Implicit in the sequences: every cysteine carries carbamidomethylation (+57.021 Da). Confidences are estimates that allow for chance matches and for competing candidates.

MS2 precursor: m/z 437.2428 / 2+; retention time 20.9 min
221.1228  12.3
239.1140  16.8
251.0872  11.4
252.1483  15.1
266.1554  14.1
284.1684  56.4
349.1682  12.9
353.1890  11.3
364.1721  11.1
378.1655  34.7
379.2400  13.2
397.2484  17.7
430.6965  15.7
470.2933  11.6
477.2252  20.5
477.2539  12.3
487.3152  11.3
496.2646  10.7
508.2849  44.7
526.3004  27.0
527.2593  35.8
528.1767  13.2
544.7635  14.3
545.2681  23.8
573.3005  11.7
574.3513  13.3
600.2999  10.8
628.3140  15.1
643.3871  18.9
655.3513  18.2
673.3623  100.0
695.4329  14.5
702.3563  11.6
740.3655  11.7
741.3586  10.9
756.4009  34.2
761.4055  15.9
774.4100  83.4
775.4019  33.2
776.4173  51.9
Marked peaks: [(284.1684, "y2 +HK"), (397.2484, "y3 +I"), (526.3004, "y4 +E"), (673.3623, "y5 +F"), (774.4100, "y6 +T"), (477.2252, "b4"), (379.2400, "y3-H2O"), (508.2849, "y4-H2O"), (655.3513, "y5-H2O"), (756.4009, "y6-H2O"), (378.1655, "int TFE"), (527.2593, "int FEIH")]
Putative IDs: {"VTFEIHK": "near certain, 99%"}
Modified residues: none
Chemical formula: C41H64N10O11
Share of listed intensity explained: 53%
Backbone bonds with an ion: 5 of 6
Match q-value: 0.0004
Protein match: Lipopolysaccharide-responsive and beige-like anchor protein (LRBA, P50851)
Protein positions: 923-929
Protein's organism: Homo sapiens
Precursor neutral mass: 872.471 Da
Stretches of unproven order: H6-K7

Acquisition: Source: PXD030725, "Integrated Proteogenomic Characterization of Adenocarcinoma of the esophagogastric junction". Sample: Homo sapiens. Digestion of the proteins employed trypsin. Source instrument: autoflex.